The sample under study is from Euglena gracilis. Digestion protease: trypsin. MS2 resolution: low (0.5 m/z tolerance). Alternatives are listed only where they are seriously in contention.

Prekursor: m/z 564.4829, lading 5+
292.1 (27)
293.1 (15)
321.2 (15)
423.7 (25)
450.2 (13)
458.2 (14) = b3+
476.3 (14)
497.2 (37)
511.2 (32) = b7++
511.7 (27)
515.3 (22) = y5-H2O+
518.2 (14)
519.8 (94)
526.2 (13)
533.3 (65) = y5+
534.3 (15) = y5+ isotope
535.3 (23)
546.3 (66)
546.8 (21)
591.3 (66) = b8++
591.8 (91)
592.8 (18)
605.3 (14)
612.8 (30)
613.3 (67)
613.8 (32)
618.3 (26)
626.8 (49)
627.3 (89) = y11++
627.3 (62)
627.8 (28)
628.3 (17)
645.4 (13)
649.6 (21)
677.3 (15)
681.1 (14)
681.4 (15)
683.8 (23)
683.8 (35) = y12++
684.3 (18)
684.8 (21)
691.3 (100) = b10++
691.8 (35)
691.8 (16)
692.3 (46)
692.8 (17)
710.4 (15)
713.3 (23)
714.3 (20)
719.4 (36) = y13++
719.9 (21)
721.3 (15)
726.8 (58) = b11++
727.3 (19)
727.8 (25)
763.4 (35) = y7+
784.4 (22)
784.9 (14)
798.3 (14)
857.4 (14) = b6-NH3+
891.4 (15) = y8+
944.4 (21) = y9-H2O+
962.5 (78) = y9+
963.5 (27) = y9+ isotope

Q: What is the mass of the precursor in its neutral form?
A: Mass (neutral) 2817.378 Da, computed as (m/z − 1.00728) × 5.

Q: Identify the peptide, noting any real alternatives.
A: WRDRFLFC(cam)AEAIYKAQTETGEVK
Confidence in the match: very high

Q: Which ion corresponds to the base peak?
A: mz=691.3; ion=b10++; description=the first 10 residues (WRDRFLFCAE), charge 2+

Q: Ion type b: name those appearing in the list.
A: b3, b7, b8, b10 and b11.